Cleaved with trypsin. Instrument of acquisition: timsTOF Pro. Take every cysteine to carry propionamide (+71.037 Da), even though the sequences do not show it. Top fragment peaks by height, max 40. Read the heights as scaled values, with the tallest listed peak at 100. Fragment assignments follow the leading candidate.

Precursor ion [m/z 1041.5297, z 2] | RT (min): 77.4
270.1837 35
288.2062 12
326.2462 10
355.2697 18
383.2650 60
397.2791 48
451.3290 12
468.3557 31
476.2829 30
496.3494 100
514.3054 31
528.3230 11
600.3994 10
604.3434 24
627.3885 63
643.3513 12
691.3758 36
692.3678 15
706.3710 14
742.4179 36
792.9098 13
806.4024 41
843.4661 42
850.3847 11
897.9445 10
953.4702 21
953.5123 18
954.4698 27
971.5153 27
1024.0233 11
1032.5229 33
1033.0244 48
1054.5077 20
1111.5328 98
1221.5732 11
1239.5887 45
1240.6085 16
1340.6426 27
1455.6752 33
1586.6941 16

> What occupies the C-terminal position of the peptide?
Arginine, written R.

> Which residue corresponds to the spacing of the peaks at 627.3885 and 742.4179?
The residue matching the gap of 115.0294 is aspartate (D), residue mass 115.0269.

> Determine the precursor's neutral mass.
2081.045 Da, from (m/z − 1.00728) × 2.

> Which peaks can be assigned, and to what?
270.1837 [b3]; 288.2062 [y2]; 326.2462 [int VLL]; 355.2697 [a4]; 383.2650 [b4]; 397.2791 [int AVLL]; 468.3557 [a5]; 476.2829 [y4]; 496.3494 [b5]; 604.3434 [y5]; 627.3885 [b6]; 691.3758 [y6]; 742.4179 [b7]; 806.4024 [y7]; 843.4661 [b8]; 897.9445 [y16-H2O²⁺]; 953.4702 [y8]; 953.5123 [b9-H2O]; 971.5153 [b9]; 1032.5229 [prec-H2O²⁺]; 1033.0244 [prec-NH3²⁺]; 1054.5077 [y9]; 1111.5328 [y10]; 1221.5732 [y11-H2O]; 1239.5887 [y11]; 1340.6426 [y12]; 1455.6752 [y13]; 1586.6941 [y14]

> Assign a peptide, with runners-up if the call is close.
VAVLLMDTQGTFDSQSTLR, firm

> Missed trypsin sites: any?
Missed cleavages: none.

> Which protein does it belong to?
Atlastin-1 (ATL1, Q8WXF7), residues 140 to 158.